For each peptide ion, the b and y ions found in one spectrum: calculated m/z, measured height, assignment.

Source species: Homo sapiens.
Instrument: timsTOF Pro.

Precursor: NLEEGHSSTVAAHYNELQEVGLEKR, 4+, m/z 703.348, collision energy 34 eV
'228.1343','38' [b2]
'303.2139','31' [y2]
'351.2189','35' [y6^2]
'357.1768','44' [b3]
'415.7402','45' [y7^2]
'432.2565','49' [y3]
'478.2094','36' [b9^2]
'479.7694','35' [y8^2]
'486.2195','6' [b4]
'536.3115','28' [y9^2]
'543.2409','22' [b5]
'545.3406','30' [y4]
'563.2622','18' [b11^2]
'602.3621','100' [y5]
'657.8542','33' [y11^2]
'667.3102','24' [b13^2]
'680.2998','15' [b6]
'701.4304','39' [y6]
'739.3859','37' [y12^2]
'748.8419','33' [b14^2]
'767.3318','28' [b7]
'805.8633','24' [b15^2]
'807.9153','38' [y13^2]
'830.4730','17' [y7]
'843.4339','12' [y14^2]
'854.3639','12' [b8]
'870.3846','39' [b16^2]
'926.9266','38' [b17^2]
'928.4867','23' [y16^2]
'955.4116','22' [b9]
'958.5316','12' [y8]
'990.9559','15' [b18^2]
'1055.4773','13' [b19^2]
'1066.0426','25' [y19^2]
'1071.6157','15' [y9]
'1125.5171','27' [b11]
'1133.5222','13' [b21^2]
'1163.0828','6' [y21^2]
'1196.5542','6' [b12]
'1200.6583','25' [y10]
'1227.6040','7' [y22^2]

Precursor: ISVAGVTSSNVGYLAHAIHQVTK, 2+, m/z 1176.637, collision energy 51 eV
'300.1918','46' [b3]
'347.2289','100' [y3]
'371.2289','49' [b4]
'428.2504','48' [b5]
'475.2875','25' [y4]
'527.3188','76' [b6]
'612.3464','49' [y5]
'628.3665','58' [b7]
'725.4305','90' [y6]
'796.4676','25' [y7]
'933.5265','26' [y8]
'1004.5636','91' [y9]
'1015.5419','52' [b11]
'1117.6477','15' [y10]
'1337.7324','15' [y12]
'1348.7107','29' [b14]
'1419.7478','76' [b15]
'1556.8068','49' [b16]

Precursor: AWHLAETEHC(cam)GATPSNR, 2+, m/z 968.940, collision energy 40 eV
'395.1826','60' [b3]
'473.2467','61' [y4]
'508.2667','58' [b4]
'574.2944','21' [y5]
'579.3038','48' [b5]
'702.3529','18' [y7]
'708.3464','32' [b6]
'809.3940','85' [b7]
'862.3836','90' [y8]
'938.4366','100' [b8]
'999.4425','76' [y9]
'1075.4956','34' [b9]
'1128.4851','69' [y10]
'1358.5753','50' [y12]
'1464.6324','37' [b13]

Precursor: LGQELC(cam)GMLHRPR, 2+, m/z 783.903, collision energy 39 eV
'272.1717','100' [y2]
'299.1714','54' [b3]
'428.2140','92' [b4]
'541.2980','21' [b5]
'565.3317','66' [y4]
'678.4158','74' [y5]
'758.3502','19' [b7]
'866.4777','75' [y7]
'889.3906','41' [b8]
'1026.5084','36' [y8]
'1295.6348','20' [b11]

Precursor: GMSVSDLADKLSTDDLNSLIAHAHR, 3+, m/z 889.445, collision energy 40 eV
'375.1697','53' [b4]
'383.2150','65' [y3]
'566.3227','60' [y10^2]
'591.3110','83' [y5]
'704.3951','100' [y6]
'768.3483','47' [b15^2]
'876.3768','43' [b9]
'881.9118','95' [b17^2]
'989.0110','40' [y18^2]
'1004.4717','90' [b10]
'1038.5118','66' [b20^2]
'1117.5558','74' [b11]
'1142.5599','12' [b22^2]
'1146.5825','48' [y21^2]
'1196.1168','30' [y22^2]
'1239.6328','74' [y23^2]

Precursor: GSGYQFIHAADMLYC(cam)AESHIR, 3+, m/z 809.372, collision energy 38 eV
'288.2030','11' [y2]
'365.1456','4' [b4]
'425.2619','18' [y3]
'436.7058','44' [y7^2]
'493.2041','9' [b5]
'512.2939','13' [y4]
'518.2375','21' [y8^2]
'574.2620','13' [b11^2]
'574.7795','27' [y9^2]
'639.7822','11' [b12^2]
'640.2726','44' [b6]
'640.2997','22' [y10^2]
'641.3365','100' [y5]
'696.3243','18' [b13^2]
'697.8132','20' [y11^2]
'712.3737','74' [y6]
'753.3566','12' [b7]
'768.8503','20' [y13^2]
'777.8560','19' [b14^2]
'837.3798','9' [y14^2]
'857.8713','20' [b15^2]
'872.4043','35' [y7]
'890.4155','13' [b8]
'893.9218','38' [y15^2]
'967.4560','12' [y16^2]
'1031.4854','11' [y17^2]
'1032.4897','16' [b10]
'1035.4677','41' [y8]
'1113.0170','24' [y18^2]
'1141.5277','20' [y19^2]
'1147.5167','5' [b11]
'1148.5518','10' [y9]
'1278.5571','17' [b12]
'1279.5922','19' [y10]
'1391.6412','17' [b13]

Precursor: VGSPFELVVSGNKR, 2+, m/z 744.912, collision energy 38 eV
'341.1819','8' [b4]
'417.2568','67' [y3]
'474.2783','47' [y4]
'488.2504','42' [b5]
'561.3104','73' [y5]
'617.2930','27' [b6]
'660.3787','100' [y6]
'730.3770','41' [b7]
'759.4471','65' [y7]
'829.4454','29' [b8]
'872.5312','32' [y8]
'928.5139','25' [b9]
'1001.5738','65' [y9]
'1148.6422','37' [y10]
'1245.6949','17' [y11]

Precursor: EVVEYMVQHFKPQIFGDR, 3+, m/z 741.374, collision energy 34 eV
'229.1183','48' [b2]
'290.1459','50' [y2]
'328.1867','82' [b3]
'347.1674','45' [y3]
'416.7192','71' [y7^2]
'457.2293','36' [b4]
'480.7667','66' [y8^2]
'494.2358','37' [y4]
'554.3009','9' [y9^2]
'607.3198','26' [y5]
'620.2926','24' [b5]
'622.8304','46' [y10^2]
'686.8597','43' [y11^2]
'735.3784','53' [y6]
'736.3939','100' [y12^2]
'801.9141','50' [y13^2]
'832.4312','55' [y7]
'850.4015','49' [b7]
'883.4458','82' [y14^2]
'947.9671','57' [y15^2]
'960.5261','8' [y8]
'997.5013','70' [y16^2]
'1024.5010','8' [b17^2]
'1107.5946','40' [y9]
'1244.6534','44' [y10]
'1372.7120','8' [y11]
'1390.6824','9' [b11]

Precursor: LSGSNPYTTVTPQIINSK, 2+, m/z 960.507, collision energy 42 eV
'234.1448','31' [y2]
'258.1448','5' [b3]
'345.1768','31' [b4]
'348.1877','86' [y3]
'459.2198','79' [b5]
'461.2718','84' [y4]
'556.2725','29' [b6]
'574.3559','19' [y5]
'702.4145','5' [y6]
'719.3359','58' [b7]
'799.4672','100' [y7]
'820.3835','24' [b8]
'900.5149','73' [y8]
'921.4312','21' [b9]
'999.5833','45' [y9]
'1020.4996','20' [b10]
'1100.6310','33' [y10]
'1121.5474','31' [b11]
'1201.6787','10' [y11]
'1364.7421','19' [y12]
'1459.7428','5' [b14]
'1461.7948','16' [y13]
'1575.8376','5' [y14]

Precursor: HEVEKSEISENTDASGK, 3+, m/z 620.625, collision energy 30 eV
'239.1188','74' [y5^2]
'267.1088','81' [b2]
'291.1663','24' [y3]
'312.1610','9' [b5^2]
'355.6770','73' [b6^2]
'362.2034','43' [y4]
'366.1772','75' [b3]
'411.1854','79' [y8^2]
'420.1983','67' [b7^2]
'476.7404','53' [b8^2]
'477.2303','54' [y5]
'495.2198','78' [b4]
'511.2435','74' [y10^2]
'520.2563','62' [b9^2]
'575.7648','47' [y11^2]
'578.2780','77' [y6]
'584.7776','65' [b10^2]
'619.2808','71' [y12^2]
'623.3148','62' [b5]
'641.7991','44' [b11^2]
'683.3282','36' [y13^2]
'692.3210','76' [y7]
'692.3230','49' [b12^2]
'710.3468','46' [b6]
'747.8495','21' [y14^2]
'749.8364','44' [b13^2]
'785.3550','24' [b14^2]
'797.3837','11' [y15^2]
'821.3635','34' [y8]
'828.8710','10' [b15^2]
'839.3893','30' [b7]
'857.3818','40' [b16^2]
'861.9050','11' [y16^2]
'908.3956','100' [y9]
'952.4734','37' [b8]
'1021.4796','36' [y10]
'1150.5222','28' [y11]
'1168.5481','36' [b10]
'1237.5543','20' [y12]